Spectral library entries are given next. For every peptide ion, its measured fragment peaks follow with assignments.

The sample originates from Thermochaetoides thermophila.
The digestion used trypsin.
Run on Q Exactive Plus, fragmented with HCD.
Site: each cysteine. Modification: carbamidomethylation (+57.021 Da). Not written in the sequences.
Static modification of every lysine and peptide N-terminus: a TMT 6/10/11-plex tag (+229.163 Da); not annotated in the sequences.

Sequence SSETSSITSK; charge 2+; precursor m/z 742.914
149.530  43
149.536  61
149.542  94
149.548  97
149.555  314
149.562  132
149.568  130
149.575  78
149.581  34
173.149  53
173.463  87
173.473  63
175.118  51
175.156  37
188.159  33
230.170  615 [intact tag]
248.180  100
273.212  35
289.207  75 [a1+]
317.201  184 [b1+]
345.196  190
352.696  61
353.197  412
361.197  239
376.238  38 [a2+]
376.275  201 [y1+]
404.233  81 [b2+]
463.307  204 [y2+]
505.282  76 [a3+]
533.275  262 [b3+]
564.354  328 [y3+]
606.328  42 [a4+]
634.324  135 [b4+]
677.437  113 [y4+]
693.363  39 [a5+]
720.899  222
721.354  109 [b5+]
724.901  41
727.908  137
733.408  47
733.906  500 [prec-H2O++]
764.468  151 [y5+]
780.394  42 [a6+]
790.375  64 [b6-H2O+]
808.386  279 [b6+]
851.502  195 [y6+]
893.473  54 [a7+]
903.456  112 [b7-H2O+]
921.469  232 [b7+]
952.549  236 [y7+]
978.506  44
1004.506  39 [b8-H2O+]
1022.518  153 [b8+]
1081.590  103 [y8+]
1109.549  72 [b9+]
1127.559  116
1168.622  191 [y9+]
1254.658  37
1255.650  231
1309.673  97
1312.682  66
1326.694  214
1327.692  999
1458.765  41
Certainty: secure

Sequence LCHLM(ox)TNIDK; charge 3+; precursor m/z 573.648
110.071  347 [imm(H)]
136.075  94
173.468  69
175.119  49
180.102  53
216.097  44 [TN internal]
230.170  388 [intact tag]
248.180  445
289.161  64
306.677  595
320.675  613 [b3++]
343.253  72 [b1+]
363.219  149
376.275  691 [y1+]
377.217  374 [b4++]
418.735  161
427.740  56
433.297  55
435.713  41
447.313  42
450.734  348 [b5++]
460.259  81
473.327  176
490.300  43
491.302  763 [y2+]
492.254  129 [b6-H2O++]
501.287  45
503.284  402 [b2+]
517.273  40
520.329  59
526.280  101
530.350  53
544.280  54
546.314  51
546.642  93
547.861  68
549.275  62 [b7-H2O++]
549.770  47 [b7-NH3++]
552.315  143 [prec-CH4SO+++]
558.279  127 [b7++]
567.644  62 [prec-H2O+++]
567.974  150 [prec-NH3+++]
604.386  449 [y3+]
612.348  214 [a3+]
614.378  89
633.415  41
640.343  999 [b3+]
661.917  77
662.418  111
678.855  71
701.401  76 [y4-NH3+]
718.429  405 [y4+]
725.433  65 [a4+]
729.401  45
749.909  55
753.428  256 [b4+]
781.902  43
782.409  52
801.466  46 [y5-H2O+]
802.452  49 [y5-NH3+]
819.477  450 [y5+]
885.491  57
902.514  225 [y6-CH4SO+]
966.514  54 [y6+]
Certainty: secure

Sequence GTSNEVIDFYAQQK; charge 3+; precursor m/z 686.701
110.071  33
120.081  425 [imm(F)]
136.075  259 [imm(Y)]
173.470  53
200.102  53 [AQ internal]
229.118  82 [EV internal]
230.170  187 [intact tag]
235.107  79 [YA internal]
248.180  109
263.102  36 [DF internal]
283.143  57 [FY-CO internal]
307.694  72
311.138  34 [FY internal]
328.186  52 [VID internal]
351.168  28
359.681  127
376.275  536 [y1+]
388.239  33 [b2+]
409.215  167
463.307  43
465.757  63
475.270  38 [b3+]
486.324  29 [y2-H2O+]
487.306  105 [y2-NH3+]
501.286  62
504.333  457 [y2+]
550.338  61
588.427  46
589.314  149 [b4+]
614.379  53 [y3-H2O+]
615.365  167 [y3-NH3+]
632.392  402 [y3+]
637.371  134
668.391  27
690.361  86 [a5+]
703.429  554 [y4+]
717.352  36
718.356  999 [b5+]
748.312  97
784.439  64
786.418  53
789.431  74 [a6+]
800.402  29 [b6-NH3+]
817.424  639 [b6+]
833.400  28
849.467  43 [y5-NH3+]
861.396  144
866.492  236 [y5+]
873.562  55
885.487  76
906.497  34
930.509  136 [b7+]
974.478  68
996.536  27 [y6-NH3+]
1013.559  78 [y6+]
1044.530  30
1045.532  744 [b8+]
1128.587  101 [y7+]
1192.603  175 [b9+]
1216.712  40
1218.723  44
1219.720  49
1241.678  29 [y8+]
1355.669  30 [b10+]
Certainty: secure

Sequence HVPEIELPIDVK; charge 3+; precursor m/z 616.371
110.071  21 [imm(H)]
120.080  26
173.149  14
173.462  25
173.471  48
183.149  261 [LP-CO internal]
199.107  15 [PE-CO internal]
211.144  92 [LP internal]
227.102  55 [PE internal]
230.170  86 [intact tag]
243.133  42 [EI internal]
248.180  29
282.178  26 [b3++]
326.170  133 [VPE internal]
332.701  51
339.232  21 [a1+]
340.185  48 [PEI internal]
346.199  14
346.699  313 [b4++]
365.237  14
367.228  218 [b1+]
376.274  264 [y1+]
380.239  13
389.244  129
397.243  15
400.756  228 [y5++]
402.740  13
403.241  186 [b5++]
425.237  21 [PIDV internal]
438.301  48 [a2+]
453.765  76
457.299  27 [y6++]
465.293  27
466.296  709 [b2+]
467.261  15
467.762  391 [b6++]
469.228  80 [PEIE internal]
474.337  19
475.343  398 [y2+]
501.302  22
524.304  42 [b7++]
582.313  17 [PEIEL internal]
589.368  37
590.370  693 [y3+]
591.832  13
619.327  19
664.398  29 [a4+]
691.389  19
692.391  395 [b4+]
703.454  274 [y4+]
713.437  21
777.477  30 [a5+]
782.494  19 [y5-H2O+]
799.504  52
800.506  999 [y5+]
805.475  161 [b5+]
811.439  18
906.522  51 [a6+]
913.591  58 [y6+]
933.512  27
934.518  522 [b6+]
1019.607  59 [a7+]
1042.639  23 [y7+]
1047.601  190 [b7+]
Certainty: secure

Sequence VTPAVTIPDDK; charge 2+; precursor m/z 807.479
110.071  87
169.096  32 [PA internal]
173.149  42
173.462  31
173.471  52
175.118  28
229.166  25
230.170  517 [intact tag]
248.180  105
268.164  33 [PAV internal]
301.243  185 [a1+]
329.238  384 [b1+]
344.213  58
351.202  47
369.212  60 [TPAV internal]
376.275  427 [y1+]
386.259  94
386.295  38
402.290  65 [a2+]
430.285  497 [b2+]
452.248  25
464.285  37
470.261  27
482.298  24 [PAVTI internal]
491.302  321 [y2+]
493.806  25
556.292  101
565.334  26
570.380  41 [a4+]
579.335  24
598.375  145 [b4+]
669.449  63 [a5+]
679.342  27
697.443  200 [b5+]
702.379  52
703.381  999 [y4+]
714.859  37
750.379  32
754.456  30
780.479  54 [b6-H2O+]
785.467  124
792.445  38
798.490  312 [b6+]
798.974  66
816.466  124 [y5+]
847.545  32
867.550  24
883.580  51 [a7+]
893.566  97 [b7-H2O+]
911.575  251 [b7+]
917.513  230 [y6+]
1016.579  84 [y7+]
1059.624  109
1087.618  48 [y8+]
1123.654  101 [b9+]
1184.670  384 [y9+]
1238.684  100 [b10+]
1271.705  38
1285.718  145 [y10+]
1384.787  31
1456.825  73
1457.821  88
1458.837  93
1459.830  133
Certainty: secure